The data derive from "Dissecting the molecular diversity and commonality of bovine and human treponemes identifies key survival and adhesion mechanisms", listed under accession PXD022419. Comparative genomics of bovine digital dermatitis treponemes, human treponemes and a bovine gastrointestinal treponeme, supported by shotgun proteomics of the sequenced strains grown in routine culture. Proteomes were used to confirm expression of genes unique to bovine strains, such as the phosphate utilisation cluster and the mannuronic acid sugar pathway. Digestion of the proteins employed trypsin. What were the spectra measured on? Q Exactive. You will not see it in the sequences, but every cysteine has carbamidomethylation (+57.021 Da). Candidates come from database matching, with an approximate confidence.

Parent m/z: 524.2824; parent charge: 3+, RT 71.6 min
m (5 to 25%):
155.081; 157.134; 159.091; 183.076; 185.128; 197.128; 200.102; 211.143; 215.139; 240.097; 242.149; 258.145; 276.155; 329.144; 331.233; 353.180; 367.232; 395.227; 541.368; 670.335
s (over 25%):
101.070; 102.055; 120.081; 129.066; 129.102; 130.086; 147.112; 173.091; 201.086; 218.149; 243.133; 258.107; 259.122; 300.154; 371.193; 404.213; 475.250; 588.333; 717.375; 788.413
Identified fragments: 101.070: imm. Q | 102.055: a1 | 129.066: int(AG) | 129.102: y1-H2O | 130.086: y1-NH3 | 147.112: y1 | 157.134: int(LA-CO) | 173.091: a2 | 183.076: b2-H2O | 185.128: int(LA) | 200.102: int(AGA) | 201.086: b2 | 215.139: int(IE-CO) | 240.097: int(EQ-H2O) | 242.149: int(QL) | 243.133: int(IE) | 258.107: int(EQ) | 258.145: y2-H2O | 276.155: y2 | 300.154: b3 | 329.144: int(AGAE) | 353.180: int(IEQ-H2O) | 371.193: int(IEQ) | 395.227: b4-H2O | 404.213: y4 | 475.250: y5 | 588.333: y6 | 670.335: b6 | 717.375: y7 | 788.413: y8
What it could be:
1. EAVIEQLAEIAGAEK | almost certain, 99%
Modified residues: none
Elemental formula: C68H115N17O25
Calculated monoisotopic mass: 1569.8250 Da
Share of listed intensity explained: 81%
Bonds covered: 10 of 14
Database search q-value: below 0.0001
Protein: Histidine--tRNA ligase (hisS, A0AA87NP12)
Precursor neutral mass: 1569.825 Da
Residues the ladder does not order: E1-A2, I4-Q6, G12-A13